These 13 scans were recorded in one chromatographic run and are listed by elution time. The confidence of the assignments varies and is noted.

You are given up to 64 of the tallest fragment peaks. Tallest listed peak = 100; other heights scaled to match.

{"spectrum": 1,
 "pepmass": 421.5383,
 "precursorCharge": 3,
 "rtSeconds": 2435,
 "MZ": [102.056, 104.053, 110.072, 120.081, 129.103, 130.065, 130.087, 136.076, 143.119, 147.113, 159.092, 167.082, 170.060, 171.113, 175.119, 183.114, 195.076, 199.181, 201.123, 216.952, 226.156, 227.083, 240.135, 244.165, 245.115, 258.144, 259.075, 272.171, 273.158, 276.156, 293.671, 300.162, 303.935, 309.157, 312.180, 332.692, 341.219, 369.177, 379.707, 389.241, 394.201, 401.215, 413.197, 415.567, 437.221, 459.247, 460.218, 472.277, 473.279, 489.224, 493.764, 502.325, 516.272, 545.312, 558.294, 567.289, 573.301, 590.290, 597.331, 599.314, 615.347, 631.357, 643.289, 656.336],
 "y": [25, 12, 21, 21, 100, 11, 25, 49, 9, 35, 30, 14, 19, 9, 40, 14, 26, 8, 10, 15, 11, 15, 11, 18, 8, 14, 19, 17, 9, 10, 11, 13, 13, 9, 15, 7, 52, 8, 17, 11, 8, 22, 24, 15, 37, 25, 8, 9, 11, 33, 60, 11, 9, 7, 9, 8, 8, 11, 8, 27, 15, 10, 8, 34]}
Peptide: EM[Oxidation]IDRIPC[Carbamidomethyl]GR (prob. 0.99)
PTMs: oxidation on M2 and carbamidomethylation on C8 | Backbone bonds with an ion: 5 of 9 | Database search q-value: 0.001 | Protein: 2,4-dienoyl-CoA reductase [(3E)-enoyl-CoA-producing], mitochondrial (Decr1, Q9CQ62) | Residues: 261-270 | Species: Mus musculus
Labelled peaks: 102.06 a1, 104.05 imm M, 175.12 y1, 245.12 y4²⁺, 259.08 b2-H2O, 379.71 y6²⁺, 437.22 y7²⁺, 489.22 y4, 493.76 y8²⁺, 643.29 b5-H2O

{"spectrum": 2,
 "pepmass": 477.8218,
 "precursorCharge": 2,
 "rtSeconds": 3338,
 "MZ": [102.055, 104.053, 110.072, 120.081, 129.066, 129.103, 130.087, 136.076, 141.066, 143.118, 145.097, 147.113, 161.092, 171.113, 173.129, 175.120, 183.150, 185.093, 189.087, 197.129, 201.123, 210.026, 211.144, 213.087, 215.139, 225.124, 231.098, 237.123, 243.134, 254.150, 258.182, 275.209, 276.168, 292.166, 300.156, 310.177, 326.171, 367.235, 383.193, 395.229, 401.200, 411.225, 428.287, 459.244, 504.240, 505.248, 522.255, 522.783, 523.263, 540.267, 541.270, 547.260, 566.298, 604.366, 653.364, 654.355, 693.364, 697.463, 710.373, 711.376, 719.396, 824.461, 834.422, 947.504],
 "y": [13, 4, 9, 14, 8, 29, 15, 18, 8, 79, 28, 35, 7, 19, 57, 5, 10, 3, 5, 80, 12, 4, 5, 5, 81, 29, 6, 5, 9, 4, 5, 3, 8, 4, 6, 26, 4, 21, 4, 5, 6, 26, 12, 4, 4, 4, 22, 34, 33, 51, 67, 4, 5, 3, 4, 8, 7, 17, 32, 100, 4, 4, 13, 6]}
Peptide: VPGLVTLKK (prob. 0.80); else another sequence or form (prob. 0.20)
Labelled peaks: 129.10 y1-H2O, 130.09 y1-NH3, 147.11 y1, 197.13 b2, 254.15 b3, 258.18 y2-NH3, 275.21 y2, 367.24 b4, 428.29 y8²⁺
Likely also present: ELGLETYK (2+, m/z 476.75): 243.13 b2, 300.16 b3, 310.18 y2, 411.23 y3, 540.27 y4, 710.37 y6

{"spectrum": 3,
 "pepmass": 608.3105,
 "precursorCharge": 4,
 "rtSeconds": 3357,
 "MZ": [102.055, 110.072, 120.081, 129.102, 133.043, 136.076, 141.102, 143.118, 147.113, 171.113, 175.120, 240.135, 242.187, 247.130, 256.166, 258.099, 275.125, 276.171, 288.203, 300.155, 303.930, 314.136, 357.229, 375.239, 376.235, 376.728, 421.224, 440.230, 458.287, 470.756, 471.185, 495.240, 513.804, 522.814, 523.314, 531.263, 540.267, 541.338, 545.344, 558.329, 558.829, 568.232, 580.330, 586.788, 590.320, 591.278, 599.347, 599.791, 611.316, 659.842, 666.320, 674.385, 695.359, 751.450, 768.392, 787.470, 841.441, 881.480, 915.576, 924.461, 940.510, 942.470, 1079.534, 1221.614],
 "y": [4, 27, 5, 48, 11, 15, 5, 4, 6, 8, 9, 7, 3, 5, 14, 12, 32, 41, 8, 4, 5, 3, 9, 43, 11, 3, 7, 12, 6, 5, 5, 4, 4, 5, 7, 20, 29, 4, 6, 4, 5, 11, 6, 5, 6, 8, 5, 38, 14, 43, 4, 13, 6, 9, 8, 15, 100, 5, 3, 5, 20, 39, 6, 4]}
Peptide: IKYYAELC[Carbamidomethyl]APPGNSDPEHLKK (prob. 0.90)
PTMs: carbamidomethylation on C8 | Backbone bonds with an ion: 8 of 20 | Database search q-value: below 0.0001 | Protein: Phosphopentomutase (Pgm2, Q7TSV4) | Residues: 574-594 | Species: Mus musculus
Labelled peaks: 102.06 imm E, 110.07 imm H, 129.10 y1-H2O, 133.04 imm C(cam), 136.08 imm Y, 147.11 y1, 242.19 b2, 440.23 y12³⁺, 611.32 y11²⁺, 659.84 y12²⁺, 695.36 y13²⁺, 751.45 y6, 768.39 b6, 881.48 b7, 1221.61 y11

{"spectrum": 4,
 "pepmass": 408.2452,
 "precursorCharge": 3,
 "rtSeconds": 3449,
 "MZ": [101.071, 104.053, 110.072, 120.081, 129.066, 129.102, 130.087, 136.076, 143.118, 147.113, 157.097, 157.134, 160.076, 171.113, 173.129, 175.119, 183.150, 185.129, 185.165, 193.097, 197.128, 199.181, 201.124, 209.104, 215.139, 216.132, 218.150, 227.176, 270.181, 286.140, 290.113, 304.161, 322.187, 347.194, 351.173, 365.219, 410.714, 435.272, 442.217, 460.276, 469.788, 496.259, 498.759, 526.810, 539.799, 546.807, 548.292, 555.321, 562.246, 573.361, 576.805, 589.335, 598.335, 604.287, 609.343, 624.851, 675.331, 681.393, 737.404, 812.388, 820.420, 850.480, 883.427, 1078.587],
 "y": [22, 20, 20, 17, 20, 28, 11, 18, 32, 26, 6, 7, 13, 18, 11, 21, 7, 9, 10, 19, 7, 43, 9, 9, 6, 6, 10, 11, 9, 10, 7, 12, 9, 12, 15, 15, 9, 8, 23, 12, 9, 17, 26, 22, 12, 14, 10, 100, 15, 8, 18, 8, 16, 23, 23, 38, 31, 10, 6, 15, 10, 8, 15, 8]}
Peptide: LGNFHLRPLR (prob. 0.90)
PTMs: none | Backbone bonds with an ion: 4 of 9 | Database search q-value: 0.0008 | Protein: Mitotic interactor and substrate of PLK1 (Misp, Q9D279) | Residues: 467-476 | Species: Mus musculus
Labelled peaks: 110.07 imm H, 120.08 imm F, 143.12 a2, 171.11 b2, 175.12 y1, 469.79 y7²⁺, 526.81 y8²⁺, 546.81 y9-NH3²⁺, 555.32 y9²⁺
Likely also present: AGVLAHLEEER (3+, m/z 408.55): 129.07 b2, 304.16 y2, 562.25 y4, 675.33 y5, 812.39 y6, 883.43 y7

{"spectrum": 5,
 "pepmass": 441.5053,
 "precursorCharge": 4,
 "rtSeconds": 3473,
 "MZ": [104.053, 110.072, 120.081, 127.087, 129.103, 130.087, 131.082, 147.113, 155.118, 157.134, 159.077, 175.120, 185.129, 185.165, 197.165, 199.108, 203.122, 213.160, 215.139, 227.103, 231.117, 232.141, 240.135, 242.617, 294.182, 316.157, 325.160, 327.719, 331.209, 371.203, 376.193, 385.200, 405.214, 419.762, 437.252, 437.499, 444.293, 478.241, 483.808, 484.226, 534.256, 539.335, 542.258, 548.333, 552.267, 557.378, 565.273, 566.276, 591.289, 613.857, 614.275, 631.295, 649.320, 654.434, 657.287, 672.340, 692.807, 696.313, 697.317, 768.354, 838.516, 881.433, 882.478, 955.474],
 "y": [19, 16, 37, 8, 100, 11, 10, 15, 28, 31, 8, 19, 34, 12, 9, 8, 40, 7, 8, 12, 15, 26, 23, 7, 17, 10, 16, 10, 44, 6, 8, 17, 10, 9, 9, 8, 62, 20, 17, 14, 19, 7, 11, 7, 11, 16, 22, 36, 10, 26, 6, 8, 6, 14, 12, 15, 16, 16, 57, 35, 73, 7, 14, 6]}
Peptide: KIVIKPEPNLFHDGR (prob. 0.90)
PTMs: none | Backbone bonds with an ion: 6 of 14 | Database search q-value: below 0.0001 | Protein: Laminin subunit alpha-2 (Lama2, Q60675) | Residues: 2604-2618 | Species: Mus musculus
Labelled peaks: 110.07 imm H, 120.08 imm F, 175.12 y1, 232.14 y2, 242.62 y4²⁺, 437.25 p-NH3⁴⁺, 437.50 p-NH3⁴⁺+i, 444.29 b8-H2O²⁺, 478.24 y8²⁺, 484.23 y4, 591.29 y10²⁺, 614.28 y5-NH3, 631.30 y5, 955.47 y8

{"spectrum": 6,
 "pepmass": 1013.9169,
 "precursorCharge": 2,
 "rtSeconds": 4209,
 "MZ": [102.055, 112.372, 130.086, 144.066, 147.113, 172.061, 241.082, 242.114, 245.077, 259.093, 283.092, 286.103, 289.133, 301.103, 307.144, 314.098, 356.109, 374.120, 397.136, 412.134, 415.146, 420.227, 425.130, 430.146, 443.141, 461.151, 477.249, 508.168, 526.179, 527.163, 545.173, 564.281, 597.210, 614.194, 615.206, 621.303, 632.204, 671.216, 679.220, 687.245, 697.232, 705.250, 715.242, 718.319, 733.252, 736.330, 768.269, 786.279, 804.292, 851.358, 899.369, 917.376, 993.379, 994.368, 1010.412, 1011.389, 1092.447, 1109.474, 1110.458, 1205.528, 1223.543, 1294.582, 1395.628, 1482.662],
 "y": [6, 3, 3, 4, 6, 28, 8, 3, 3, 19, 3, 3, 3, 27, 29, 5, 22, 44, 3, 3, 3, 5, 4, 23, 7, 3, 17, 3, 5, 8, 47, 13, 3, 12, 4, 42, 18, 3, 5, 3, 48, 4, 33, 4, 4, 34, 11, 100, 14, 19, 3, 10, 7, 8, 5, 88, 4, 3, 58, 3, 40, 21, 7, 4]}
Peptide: unidentified

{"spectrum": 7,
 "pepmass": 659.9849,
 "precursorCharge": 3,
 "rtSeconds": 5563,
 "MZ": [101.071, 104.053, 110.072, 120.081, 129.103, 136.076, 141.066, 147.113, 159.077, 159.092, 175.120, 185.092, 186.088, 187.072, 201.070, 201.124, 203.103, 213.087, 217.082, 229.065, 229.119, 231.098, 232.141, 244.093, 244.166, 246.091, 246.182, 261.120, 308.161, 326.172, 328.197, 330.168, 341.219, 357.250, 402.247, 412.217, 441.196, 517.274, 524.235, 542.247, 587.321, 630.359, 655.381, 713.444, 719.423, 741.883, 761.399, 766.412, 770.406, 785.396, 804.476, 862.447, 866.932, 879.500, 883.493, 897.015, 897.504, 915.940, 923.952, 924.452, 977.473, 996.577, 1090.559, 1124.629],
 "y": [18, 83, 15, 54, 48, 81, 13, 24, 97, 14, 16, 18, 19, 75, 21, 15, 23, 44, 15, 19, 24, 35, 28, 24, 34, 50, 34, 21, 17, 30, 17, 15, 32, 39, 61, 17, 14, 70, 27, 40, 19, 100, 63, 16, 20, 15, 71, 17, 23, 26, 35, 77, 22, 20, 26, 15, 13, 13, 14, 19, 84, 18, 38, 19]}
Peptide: MNYSDAIEWLKEHDVK (prob. 0.90)
PTMs: none | Backbone bonds with an ion: 6 of 15 | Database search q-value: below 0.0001 | Protein: Asparagine--tRNA ligase, cytoplasmic (Nars1, Q8BP47) | Residues: 402-417 | Species: Mus musculus
Labelled peaks: 104.05 imm M, 110.07 imm H, 129.10 y1-H2O, 136.08 imm Y, 147.11 y1, 159.09 imm W, 229.07 b2-NH3, 246.09 b2, 246.18 y2, 741.88 y12²⁺, 785.40 y13²⁺, 866.93 y14²⁺, 923.95 y15²⁺, 924.45 y15²⁺+i
Likely also present: DAGQGLLTVQILDPEGKPK (3+, m/z 660.36): 187.07 b2, 244.09 b3, 244.17 y2, 655.38 y6, 770.41 y7, 883.49 y8, 996.58 y9, 1124.63 y10

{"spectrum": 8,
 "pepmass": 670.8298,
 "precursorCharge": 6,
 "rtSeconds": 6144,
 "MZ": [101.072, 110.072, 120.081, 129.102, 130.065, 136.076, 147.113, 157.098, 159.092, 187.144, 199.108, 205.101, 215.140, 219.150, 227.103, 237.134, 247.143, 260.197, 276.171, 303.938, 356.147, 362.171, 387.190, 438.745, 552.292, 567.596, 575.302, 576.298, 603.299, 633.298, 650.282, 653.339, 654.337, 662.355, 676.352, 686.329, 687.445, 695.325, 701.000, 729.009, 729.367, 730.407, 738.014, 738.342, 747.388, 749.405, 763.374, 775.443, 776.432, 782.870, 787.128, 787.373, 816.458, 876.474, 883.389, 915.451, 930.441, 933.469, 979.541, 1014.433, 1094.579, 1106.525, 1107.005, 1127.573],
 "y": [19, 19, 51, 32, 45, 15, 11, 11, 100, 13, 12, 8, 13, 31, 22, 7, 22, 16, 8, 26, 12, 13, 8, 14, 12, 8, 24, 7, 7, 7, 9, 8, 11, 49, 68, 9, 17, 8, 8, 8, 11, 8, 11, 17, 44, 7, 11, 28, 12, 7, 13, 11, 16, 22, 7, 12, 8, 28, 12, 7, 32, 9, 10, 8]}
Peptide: FKETGVITPEEFVAAGDHLVHHC[Carbamidomethyl]PTWQWATGEELK (prob. 0.90)
PTMs: carbamidomethylation on C23 | Backbone bonds with an ion: 11 of 34 | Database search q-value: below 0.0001 | Protein: Ubiquitin-like-conjugating enzyme ATG3 (Atg3, Q9CPX6) | Residues: 28-62 | Species: Mus musculus
Labelled peaks: 101.07 imm Q, 110.07 imm H, 120.08 imm F, 129.10 y1-H2O, 147.11 y1, 157.10 internal GV, 159.09 imm W, 187.14 internal IT-CO, 199.11 internal TP, 215.14 internal IT, 219.15 internal FV-CO, 227.10 internal PE, 237.13 internal VH, 247.14 internal FV, 260.20 y2, 276.17 b2, 356.15 internal PEE, 387.19 internal ETGV, 438.75 b8²⁺, 575.30 y5, 662.36 b6, 676.35 y6, 747.39 y7, 775.44 b7, 915.45 y8-H2O, 930.44 y24³⁺, 933.47 y8, 1106.53 y18-NH3²⁺

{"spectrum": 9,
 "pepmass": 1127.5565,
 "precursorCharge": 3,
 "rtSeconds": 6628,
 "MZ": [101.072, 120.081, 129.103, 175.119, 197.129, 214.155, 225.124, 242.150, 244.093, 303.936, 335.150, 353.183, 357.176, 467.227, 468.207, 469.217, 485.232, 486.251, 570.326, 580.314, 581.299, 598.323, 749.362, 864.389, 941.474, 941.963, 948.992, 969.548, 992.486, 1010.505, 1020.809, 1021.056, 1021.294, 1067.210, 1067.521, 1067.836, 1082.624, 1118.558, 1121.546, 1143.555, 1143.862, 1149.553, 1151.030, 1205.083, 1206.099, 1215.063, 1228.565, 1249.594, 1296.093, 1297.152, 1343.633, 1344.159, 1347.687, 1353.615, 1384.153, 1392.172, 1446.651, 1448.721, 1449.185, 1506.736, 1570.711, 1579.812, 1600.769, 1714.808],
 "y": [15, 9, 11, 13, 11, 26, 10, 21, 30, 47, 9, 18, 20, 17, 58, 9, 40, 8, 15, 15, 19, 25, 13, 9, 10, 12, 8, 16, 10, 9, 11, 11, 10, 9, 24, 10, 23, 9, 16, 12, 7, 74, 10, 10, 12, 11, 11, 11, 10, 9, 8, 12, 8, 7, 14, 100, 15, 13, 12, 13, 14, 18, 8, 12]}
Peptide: QIQDLPSTSLPQMNLVEMYSLKDEMNSLR (prob. 0.90)
PTMs: none | Backbone bonds with an ion: 12 of 28 | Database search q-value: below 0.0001 | Protein: Choline/ethanolamine kinase (Chkb, O55229) | Residues: 198-226 | Species: Mus musculus
Labelled peaks: 101.07 a1, 175.12 y1, 214.16 a2, 225.12 b2-NH3, 242.15 b2, 244.09 internal QD, 353.18 b3-NH3, 357.18 internal IQD, 467.23 b4-H2O, 468.21 b4-NH3, 485.23 b4, 570.33 a5, 580.31 b5-H2O, 581.30 b5-NH3, 598.32 b5, 749.36 y6, 864.39 y7, 992.49 y8, 1121.55 p-H2O³⁺, 1149.55 y19²⁺, 1206.10 y20²⁺, 1249.59 y21²⁺, 1343.63 y23²⁺, 1392.17 y24²⁺, 1448.72 y25²⁺, 1714.81 y14

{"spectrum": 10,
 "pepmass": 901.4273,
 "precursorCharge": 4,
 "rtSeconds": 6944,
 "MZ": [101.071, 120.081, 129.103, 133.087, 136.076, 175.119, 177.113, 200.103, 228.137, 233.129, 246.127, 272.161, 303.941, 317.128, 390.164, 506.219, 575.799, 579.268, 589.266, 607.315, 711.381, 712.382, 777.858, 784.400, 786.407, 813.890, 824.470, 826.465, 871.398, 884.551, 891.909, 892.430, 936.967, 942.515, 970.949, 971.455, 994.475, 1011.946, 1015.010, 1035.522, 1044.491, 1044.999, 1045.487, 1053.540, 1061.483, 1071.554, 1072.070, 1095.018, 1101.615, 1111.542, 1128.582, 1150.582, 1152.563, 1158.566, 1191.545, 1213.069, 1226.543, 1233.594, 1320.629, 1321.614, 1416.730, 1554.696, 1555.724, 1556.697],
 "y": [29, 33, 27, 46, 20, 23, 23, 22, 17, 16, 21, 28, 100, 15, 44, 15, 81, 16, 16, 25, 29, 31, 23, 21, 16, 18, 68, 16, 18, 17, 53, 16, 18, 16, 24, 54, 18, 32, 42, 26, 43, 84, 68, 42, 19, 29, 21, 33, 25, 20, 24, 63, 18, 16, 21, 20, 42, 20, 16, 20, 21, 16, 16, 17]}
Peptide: no confident match

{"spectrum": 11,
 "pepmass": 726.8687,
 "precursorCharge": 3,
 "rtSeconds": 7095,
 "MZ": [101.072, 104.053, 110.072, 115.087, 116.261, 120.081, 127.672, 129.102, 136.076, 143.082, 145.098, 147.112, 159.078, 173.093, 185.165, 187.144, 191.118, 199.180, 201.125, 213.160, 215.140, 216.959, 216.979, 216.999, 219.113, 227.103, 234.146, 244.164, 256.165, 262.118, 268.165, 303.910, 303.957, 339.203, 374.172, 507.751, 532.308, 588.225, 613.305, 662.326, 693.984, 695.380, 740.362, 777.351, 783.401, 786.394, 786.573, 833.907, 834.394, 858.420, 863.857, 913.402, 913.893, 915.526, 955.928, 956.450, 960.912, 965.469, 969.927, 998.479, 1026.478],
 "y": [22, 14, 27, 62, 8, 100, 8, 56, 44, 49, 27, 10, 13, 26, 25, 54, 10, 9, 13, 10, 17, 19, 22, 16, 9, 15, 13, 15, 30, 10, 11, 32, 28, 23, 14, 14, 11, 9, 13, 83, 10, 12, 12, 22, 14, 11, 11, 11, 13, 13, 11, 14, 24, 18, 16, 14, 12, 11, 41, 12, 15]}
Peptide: unidentified

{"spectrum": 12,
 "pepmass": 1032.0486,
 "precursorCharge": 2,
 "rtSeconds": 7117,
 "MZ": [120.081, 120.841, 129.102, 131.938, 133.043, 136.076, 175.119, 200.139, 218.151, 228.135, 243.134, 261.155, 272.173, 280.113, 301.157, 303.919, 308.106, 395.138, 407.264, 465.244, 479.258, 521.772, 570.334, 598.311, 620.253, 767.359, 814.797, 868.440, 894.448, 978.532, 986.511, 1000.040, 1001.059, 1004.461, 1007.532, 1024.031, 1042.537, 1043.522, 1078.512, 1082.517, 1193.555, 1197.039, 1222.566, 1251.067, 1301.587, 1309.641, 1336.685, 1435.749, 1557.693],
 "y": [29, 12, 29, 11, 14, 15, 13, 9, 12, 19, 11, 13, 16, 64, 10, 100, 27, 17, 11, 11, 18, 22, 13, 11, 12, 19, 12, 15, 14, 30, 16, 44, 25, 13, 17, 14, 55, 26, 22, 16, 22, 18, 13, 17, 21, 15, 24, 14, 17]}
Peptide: unassigned

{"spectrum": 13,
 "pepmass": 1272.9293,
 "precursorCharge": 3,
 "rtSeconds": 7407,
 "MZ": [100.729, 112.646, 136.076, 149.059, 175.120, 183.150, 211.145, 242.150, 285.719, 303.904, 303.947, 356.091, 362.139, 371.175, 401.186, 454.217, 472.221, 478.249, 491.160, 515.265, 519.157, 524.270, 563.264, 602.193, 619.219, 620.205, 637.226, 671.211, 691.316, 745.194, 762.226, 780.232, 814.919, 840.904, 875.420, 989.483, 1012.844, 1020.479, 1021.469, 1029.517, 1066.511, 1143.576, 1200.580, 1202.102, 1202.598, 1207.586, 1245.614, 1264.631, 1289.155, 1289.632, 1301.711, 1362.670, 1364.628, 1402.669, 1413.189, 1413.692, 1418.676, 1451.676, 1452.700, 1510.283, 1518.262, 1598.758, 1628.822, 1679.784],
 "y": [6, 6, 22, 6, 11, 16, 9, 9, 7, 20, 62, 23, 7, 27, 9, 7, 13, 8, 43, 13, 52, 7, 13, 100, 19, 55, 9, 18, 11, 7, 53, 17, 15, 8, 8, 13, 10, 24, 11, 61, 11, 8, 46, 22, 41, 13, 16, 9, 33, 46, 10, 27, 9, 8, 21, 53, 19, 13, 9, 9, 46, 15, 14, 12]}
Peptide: no confident match

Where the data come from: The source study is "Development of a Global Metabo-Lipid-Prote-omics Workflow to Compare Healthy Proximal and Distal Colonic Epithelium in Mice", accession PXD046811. organism=Mus musculus. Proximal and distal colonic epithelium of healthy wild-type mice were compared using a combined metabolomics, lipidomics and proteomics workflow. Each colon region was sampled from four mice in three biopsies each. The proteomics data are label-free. Conditions of this sample: genotype: wild type; health: healthy. The protease used was trypsin. The spectra come from Q Exactive HF-X, and fragmentation was by HCD.